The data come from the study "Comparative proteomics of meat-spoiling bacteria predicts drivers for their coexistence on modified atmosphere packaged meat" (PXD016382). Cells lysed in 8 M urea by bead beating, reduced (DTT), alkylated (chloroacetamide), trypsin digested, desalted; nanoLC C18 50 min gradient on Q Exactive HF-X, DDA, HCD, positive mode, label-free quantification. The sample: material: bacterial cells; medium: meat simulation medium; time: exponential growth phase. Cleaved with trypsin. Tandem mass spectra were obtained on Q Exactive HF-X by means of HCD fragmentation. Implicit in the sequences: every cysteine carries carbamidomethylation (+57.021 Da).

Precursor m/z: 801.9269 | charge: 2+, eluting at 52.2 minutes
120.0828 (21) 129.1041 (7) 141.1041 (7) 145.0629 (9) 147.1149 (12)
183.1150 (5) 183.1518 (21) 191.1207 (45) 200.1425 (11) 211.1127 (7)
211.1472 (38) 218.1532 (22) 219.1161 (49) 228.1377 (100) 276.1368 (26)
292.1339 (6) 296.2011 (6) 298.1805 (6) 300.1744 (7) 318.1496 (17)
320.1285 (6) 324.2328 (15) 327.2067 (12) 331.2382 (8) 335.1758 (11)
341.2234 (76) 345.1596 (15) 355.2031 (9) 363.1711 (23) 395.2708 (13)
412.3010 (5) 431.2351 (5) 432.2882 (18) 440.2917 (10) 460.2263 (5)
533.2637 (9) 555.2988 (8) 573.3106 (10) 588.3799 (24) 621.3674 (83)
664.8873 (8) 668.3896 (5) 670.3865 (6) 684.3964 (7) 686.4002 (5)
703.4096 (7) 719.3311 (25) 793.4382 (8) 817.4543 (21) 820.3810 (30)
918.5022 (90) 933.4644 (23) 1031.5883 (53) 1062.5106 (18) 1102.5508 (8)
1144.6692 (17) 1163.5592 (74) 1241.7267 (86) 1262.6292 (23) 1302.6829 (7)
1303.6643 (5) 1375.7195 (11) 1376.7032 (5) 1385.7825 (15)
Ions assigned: [(228.1377, "b2+"), (341.2234, "b3+"), (1163.5592, "y10+"), (820.3810, "y7+"), (719.3311, "y6+"), (1262.6292, "y11+"), (933.4644, "y8+"), (1062.5106, "y9+"), (327.2067, "int. NLV"), (147.1149, "y1+"), (1375.7195, "y12+"), (200.1425, "a2+"), (440.2917, "b4+"), (533.2637, "y4+"), (211.1127, "b2-NH3+"), (129.1041, "y1-H2O+"), (670.3865, "b6+"), (412.3010, "a4+")]
Top hit: INLVTEITGEQEEK, 0.99
Modifications: none
Molecular formula: C68H115N17O27
Mass error: +15.2 ppm
Intensity explained: 34%
Residues whose order the peaks leave open: I1-N2, G9-E10, Q11-E13